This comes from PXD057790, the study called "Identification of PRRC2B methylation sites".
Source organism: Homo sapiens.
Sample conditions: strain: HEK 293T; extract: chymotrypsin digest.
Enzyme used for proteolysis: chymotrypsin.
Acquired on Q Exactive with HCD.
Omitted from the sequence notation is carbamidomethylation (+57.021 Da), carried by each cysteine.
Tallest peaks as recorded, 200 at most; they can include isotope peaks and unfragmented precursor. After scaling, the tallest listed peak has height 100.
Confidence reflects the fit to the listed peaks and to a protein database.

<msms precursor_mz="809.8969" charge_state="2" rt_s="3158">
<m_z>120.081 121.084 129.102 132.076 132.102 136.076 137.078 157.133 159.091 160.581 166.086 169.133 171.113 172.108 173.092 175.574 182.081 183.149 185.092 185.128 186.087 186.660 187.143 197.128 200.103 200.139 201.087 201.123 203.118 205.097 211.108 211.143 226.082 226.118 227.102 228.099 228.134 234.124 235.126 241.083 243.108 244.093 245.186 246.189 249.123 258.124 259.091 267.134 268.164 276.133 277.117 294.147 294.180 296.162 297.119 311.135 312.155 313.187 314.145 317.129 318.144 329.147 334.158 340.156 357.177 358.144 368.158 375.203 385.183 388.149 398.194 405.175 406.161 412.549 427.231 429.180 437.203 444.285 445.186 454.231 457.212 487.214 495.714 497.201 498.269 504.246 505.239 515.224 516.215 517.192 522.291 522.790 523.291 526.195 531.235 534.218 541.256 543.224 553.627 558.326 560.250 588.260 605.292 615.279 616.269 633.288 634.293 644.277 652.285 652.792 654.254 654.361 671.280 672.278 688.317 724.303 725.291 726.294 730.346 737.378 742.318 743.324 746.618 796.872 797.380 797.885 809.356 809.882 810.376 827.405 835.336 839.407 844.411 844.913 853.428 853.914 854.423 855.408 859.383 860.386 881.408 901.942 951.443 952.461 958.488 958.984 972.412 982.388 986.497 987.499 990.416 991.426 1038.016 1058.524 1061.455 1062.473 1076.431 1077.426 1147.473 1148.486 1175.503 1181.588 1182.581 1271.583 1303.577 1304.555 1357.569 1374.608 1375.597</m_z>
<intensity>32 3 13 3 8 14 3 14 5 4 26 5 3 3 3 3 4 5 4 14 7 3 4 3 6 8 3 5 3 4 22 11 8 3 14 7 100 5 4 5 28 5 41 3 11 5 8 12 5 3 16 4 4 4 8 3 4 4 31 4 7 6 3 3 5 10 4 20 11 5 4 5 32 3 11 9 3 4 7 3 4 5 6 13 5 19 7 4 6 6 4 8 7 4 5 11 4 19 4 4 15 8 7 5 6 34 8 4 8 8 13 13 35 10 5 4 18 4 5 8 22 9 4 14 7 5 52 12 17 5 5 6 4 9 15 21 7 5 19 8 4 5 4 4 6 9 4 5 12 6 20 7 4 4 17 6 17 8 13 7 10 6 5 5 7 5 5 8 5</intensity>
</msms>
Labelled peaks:
ion	m/z
y1	132.10
y2	245.19
y4	444.29
y5	558.33
y9	986.50
b2	228.13
b3	375.20
b4	504.25
b5	633.29
b6	730.35
b7	859.38
b8	990.42
b9	1061.46
b10	1175.50
b12	1374.61
b2-NH3	211.11
b4-NH3	487.21
b5-H2O	615.28
b8-H2O	972.41
b12-NH3	1357.57
a2	200.14
a5	605.29
int(QAL)	313.19
int(ANQ)	314.15
int(MAN)	317.13
int(PEM)	358.14
int(ANQA)	385.18
int(FEE-H2O)	388.15
int(QFE)	405.18
int(FEE)	406.16
int(NQAL)	427.23
int(PEMA)	429.18
int(MANQ)	445.19
int(QFEE)	534.22
int(PEMAN)	543.22
int(PEMANQ)	671.28
immonium F	120.08
immonium F M+1	121.08
y2 M+1	246.19
b5 M+1	634.29
int(PEMANQ) M+1	672.28
b7 M+1	860.39
y9 M+1	987.50
b8 M+1	991.43
Rank 1: VQFEEPEMANQALL - 90%
Modified residues: none
Elemental formula: C71H111N17O24S
Calculated mass: 1617.7709 Da
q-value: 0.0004
Stretches of unproven order: V1-Q2, Q11-A12